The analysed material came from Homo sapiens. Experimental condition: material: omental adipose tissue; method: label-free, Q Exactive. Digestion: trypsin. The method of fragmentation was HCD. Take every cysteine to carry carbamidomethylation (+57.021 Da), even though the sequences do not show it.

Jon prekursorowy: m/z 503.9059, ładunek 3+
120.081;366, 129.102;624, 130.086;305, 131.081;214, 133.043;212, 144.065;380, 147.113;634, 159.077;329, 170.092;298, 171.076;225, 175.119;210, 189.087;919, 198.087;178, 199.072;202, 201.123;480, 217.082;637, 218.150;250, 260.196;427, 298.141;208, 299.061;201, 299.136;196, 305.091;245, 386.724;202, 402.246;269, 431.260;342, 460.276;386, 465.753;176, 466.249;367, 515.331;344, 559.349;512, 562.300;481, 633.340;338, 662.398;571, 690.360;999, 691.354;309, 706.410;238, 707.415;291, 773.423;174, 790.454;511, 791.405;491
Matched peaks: 147.113: y(1); 218.150: y(2); 431.260: y(4); 562.300: y(5); 633.340: y(6); 690.360: y(7); 791.405: y(8); 217.082: b(2); 129.102: y(1)-H2O; 130.086: y(1)-NH3; 201.123: y(2)-NH3; 199.072: b(2)-H2O; 298.141: b(3)-H2O; 189.087: a(2); 131.081: int TG-CO; 159.077: int TG; 305.091: int CSG; 133.043: imm C(cam)
Peptide matches:
1. DTVCSGVTGAMNVAK (0.99)
Molecular formula: C60H104N18O23S2 | Mass error: -0.3 ppm | Source protein: Perilipin-4 (PLIN4, Q96Q06) | Neutral mass: 1508.696 Da | Order taken from the database: D1-T2, V3-V7, N12-V13